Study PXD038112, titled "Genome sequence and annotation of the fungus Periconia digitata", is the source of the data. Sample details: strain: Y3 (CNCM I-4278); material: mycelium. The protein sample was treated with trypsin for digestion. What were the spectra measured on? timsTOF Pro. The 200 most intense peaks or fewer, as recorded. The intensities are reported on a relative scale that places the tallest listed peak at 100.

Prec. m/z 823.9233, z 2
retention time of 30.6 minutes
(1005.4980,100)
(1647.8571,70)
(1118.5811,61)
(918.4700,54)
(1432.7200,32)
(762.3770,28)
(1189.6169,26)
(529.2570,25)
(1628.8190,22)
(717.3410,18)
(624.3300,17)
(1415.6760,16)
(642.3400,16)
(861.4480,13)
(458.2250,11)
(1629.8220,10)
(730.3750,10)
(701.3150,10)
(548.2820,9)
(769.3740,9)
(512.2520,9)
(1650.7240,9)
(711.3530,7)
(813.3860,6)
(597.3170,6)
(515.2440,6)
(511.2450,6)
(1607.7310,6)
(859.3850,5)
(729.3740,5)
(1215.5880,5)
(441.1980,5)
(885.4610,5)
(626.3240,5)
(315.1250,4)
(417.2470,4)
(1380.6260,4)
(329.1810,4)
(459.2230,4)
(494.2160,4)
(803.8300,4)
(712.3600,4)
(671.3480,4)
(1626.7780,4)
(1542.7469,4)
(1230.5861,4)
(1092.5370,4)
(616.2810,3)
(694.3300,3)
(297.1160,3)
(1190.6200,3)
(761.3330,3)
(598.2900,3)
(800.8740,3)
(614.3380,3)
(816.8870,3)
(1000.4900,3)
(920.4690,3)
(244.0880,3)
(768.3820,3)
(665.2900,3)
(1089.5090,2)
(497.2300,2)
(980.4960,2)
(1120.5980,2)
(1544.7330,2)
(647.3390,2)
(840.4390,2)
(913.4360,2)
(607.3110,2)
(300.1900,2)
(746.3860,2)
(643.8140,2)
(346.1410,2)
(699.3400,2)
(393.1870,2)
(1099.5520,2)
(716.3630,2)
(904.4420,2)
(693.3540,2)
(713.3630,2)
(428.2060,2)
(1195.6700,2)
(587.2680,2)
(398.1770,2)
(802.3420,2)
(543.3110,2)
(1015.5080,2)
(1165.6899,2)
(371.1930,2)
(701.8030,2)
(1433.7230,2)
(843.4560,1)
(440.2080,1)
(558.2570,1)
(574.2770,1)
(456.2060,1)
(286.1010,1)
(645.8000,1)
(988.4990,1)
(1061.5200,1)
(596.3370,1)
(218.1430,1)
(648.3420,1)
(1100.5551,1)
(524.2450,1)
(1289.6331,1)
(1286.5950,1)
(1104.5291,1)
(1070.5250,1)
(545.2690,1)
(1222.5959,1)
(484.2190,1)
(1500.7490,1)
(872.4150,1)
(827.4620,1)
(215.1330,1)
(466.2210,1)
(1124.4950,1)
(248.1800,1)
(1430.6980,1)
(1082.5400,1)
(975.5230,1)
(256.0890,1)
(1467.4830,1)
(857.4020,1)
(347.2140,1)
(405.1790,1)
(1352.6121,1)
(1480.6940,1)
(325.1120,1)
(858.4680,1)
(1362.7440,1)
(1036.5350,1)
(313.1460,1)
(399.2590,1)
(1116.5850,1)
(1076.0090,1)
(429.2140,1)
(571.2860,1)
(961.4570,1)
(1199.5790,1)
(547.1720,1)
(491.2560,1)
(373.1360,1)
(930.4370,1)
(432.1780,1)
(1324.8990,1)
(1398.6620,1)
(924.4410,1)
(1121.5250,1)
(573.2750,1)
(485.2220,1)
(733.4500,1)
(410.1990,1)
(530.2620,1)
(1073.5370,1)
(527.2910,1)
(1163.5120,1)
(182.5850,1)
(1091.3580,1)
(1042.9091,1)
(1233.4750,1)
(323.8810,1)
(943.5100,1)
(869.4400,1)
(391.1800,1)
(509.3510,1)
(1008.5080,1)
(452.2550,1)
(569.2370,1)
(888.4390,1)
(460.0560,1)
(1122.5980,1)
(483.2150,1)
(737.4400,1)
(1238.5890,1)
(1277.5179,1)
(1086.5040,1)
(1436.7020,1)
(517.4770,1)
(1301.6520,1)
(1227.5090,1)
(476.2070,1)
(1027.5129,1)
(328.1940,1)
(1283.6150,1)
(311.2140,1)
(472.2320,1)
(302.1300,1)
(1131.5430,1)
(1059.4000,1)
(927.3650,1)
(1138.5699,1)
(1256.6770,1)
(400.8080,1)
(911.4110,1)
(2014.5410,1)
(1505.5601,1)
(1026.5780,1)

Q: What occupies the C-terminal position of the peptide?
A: Lysine, written K.

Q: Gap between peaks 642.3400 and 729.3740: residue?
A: The match is serine (S): gap 87.0340, residue mass 87.0320.

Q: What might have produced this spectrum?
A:
  TINEALSGVDVMAQAK [near certain]

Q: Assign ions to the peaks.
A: y3-H2O at 328.1940 | b3 at 329.1810 | int DVM at 346.1410 | int GVDV at 371.1930 | y4 at 417.2470 | b4-H2O at 440.2080 | b4-NH3 at 441.1980 | b4 at 458.2250 | b5-H2O at 511.2450 | b5 at 529.2570 | b5 isotope at 530.2620 | y5 at 548.2820 | b6-H2O at 624.3300 | b6 at 642.3400 | y6 at 647.3390 | y6 isotope at 648.3420 | b7-H2O at 711.3530 | b7-H2O isotope at 712.3600 | b7-H2O 2nd isotope at 713.3630 | b7 at 729.3740 | y7 at 762.3770 | b8-H2O at 768.3820 | b8-NH3 at 769.3740 | y8 at 861.4480 | b9 at 885.4610 | y9 at 918.4700 | b10 at 1000.4900 | y10 at 1005.4980 | b11-NH3 at 1082.5400 | b11 at 1099.5520 | b11 isotope at 1100.5551 | y11 at 1118.5811 | y12 at 1189.6169 | y12 isotope at 1190.6200 | b12 at 1230.5861 | b13-H2O at 1283.6150 | b13 at 1301.6520 | y14-NH3 at 1415.6760 | y14 at 1432.7200 | y14 isotope at 1433.7230 | b15 at 1500.7490
Apparently also in the isolation window: TLPNTPYDIELDEK (2+), giving y3 at 391.1800 | y6 at 746.3860 | b9 at 1015.5080 | y9 at 1121.5250